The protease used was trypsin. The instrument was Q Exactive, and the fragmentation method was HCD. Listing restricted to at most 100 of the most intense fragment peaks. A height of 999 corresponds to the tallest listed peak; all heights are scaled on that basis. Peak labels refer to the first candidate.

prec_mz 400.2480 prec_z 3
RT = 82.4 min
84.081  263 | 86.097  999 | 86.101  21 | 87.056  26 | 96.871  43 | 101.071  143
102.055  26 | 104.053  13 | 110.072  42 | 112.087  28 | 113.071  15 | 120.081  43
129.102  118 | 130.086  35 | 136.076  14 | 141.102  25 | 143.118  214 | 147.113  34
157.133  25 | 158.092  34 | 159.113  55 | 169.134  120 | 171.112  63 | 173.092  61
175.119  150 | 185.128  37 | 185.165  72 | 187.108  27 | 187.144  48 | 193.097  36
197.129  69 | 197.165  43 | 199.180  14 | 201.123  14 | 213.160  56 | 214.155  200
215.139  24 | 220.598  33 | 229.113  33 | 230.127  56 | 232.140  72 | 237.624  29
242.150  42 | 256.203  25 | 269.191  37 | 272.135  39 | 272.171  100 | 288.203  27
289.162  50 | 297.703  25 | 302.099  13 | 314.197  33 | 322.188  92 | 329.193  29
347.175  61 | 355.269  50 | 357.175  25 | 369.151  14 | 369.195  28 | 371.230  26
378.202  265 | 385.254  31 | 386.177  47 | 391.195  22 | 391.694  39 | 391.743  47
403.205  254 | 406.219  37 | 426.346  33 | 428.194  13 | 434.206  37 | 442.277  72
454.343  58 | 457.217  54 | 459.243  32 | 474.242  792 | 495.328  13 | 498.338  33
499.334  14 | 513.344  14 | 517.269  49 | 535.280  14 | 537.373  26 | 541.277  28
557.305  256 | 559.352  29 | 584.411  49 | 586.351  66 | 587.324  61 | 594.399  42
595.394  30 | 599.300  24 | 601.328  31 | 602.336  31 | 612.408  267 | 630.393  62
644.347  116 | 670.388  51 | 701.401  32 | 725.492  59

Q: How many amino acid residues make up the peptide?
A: 11 amino acid residues.

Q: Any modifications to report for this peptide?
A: Modifications to report: none.

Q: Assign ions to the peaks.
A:
  86.097 Imm-L/I
  474.242 y4
  612.408 b6
  84.081 Imm-K-NH3
  403.205 y3
  143.118 internal-GI-CO
  175.119 y1
  169.134 b3-H2O++
  644.347 y6
  185.165 internal-LV-CO
  171.112 internal-GI
  587.324 y5
  725.492 b7
  454.343 b4
  213.160 internal-LV
  457.217 y4-NH3
  289.162 y2
  355.269 b3
  584.411 a6
  386.177 y3-NH3
  594.399 b6-H2O
  242.150 internal-GIA
  272.135 y2-NH3
  269.191 b5-H2O++
  185.128 internal-IA
  158.092 y1-NH3
  229.113 y4-NH3++
  426.346 a4
  237.624 y4++
  112.087 Imm-R-NH3
  537.373 b5-H2O
  371.230 internal-LVTG
  87.056 Imm-N
  297.703 b6-H2O++
  157.133 internal-IA-CO
  201.123 internal-VT

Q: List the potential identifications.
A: KILVTGIANNR, probability 99%

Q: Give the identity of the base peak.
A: m/z 86.097 = Imm-L/I; the immonium ion of leucine or isoleucine.

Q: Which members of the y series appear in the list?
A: y1, y2, y3, y4, y5 and y6.